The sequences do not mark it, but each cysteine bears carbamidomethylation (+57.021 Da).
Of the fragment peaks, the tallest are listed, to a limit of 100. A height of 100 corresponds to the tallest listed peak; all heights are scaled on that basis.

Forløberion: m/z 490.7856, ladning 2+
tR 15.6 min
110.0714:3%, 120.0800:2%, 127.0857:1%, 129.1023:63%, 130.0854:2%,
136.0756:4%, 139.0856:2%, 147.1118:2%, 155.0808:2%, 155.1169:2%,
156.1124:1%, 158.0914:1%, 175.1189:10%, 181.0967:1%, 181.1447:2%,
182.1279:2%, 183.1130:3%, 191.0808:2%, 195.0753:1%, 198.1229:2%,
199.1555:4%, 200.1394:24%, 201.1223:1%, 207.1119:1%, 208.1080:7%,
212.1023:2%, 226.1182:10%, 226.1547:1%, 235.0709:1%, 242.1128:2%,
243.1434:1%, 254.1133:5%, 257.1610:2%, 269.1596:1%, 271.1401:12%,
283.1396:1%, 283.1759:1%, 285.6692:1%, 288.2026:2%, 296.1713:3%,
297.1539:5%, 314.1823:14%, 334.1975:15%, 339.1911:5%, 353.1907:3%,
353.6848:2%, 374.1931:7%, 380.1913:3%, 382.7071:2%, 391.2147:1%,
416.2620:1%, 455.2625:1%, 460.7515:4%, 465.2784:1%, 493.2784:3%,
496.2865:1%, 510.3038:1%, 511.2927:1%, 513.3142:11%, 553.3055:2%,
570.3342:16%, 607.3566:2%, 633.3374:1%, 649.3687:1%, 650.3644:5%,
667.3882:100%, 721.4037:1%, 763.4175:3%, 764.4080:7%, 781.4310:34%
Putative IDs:
1. AKNPGPQLR (prob. 99%)
Molecular formula: C42H73N15O12
Explained intensity: 64%
Backbone bonds with an ion: 8 of 8
Measured neutral mass: 979.557 Da
Ion assignments: y6 667.3882; y7 781.4310; b2 200.1394; y5 570.3342; y6++ 334.1975; b3 314.1823; y4 513.3142; b5-NH3++ 226.1182; y1 175.1189; y7-NH3 764.4080; b3-NH3 297.1539; y6-NH3 650.3644; b2-NH3 183.1130; internal PGPQ 380.1913; b3-H2O 296.1713; internal PGPQL 493.2784; y4++ 257.1610; y5-NH3 553.3055; internal PG 155.0808; internal NP 212.1023; b2-H2O 182.1279; y7-NH3++ 382.7071; y2 288.2026; y4-NH3 496.2865; internal PG-CO 127.0857; internal KN 243.1434; y7++ 391.2147; y8++ 455.2625; internal GPQ 283.1396; y1-NH3 158.0914; y5++ 285.6692; y3 416.2620

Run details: Recorded for this sample: run type: standard. Fragmentation mode: HCD. No biological sample was used; the peptides were synthesised.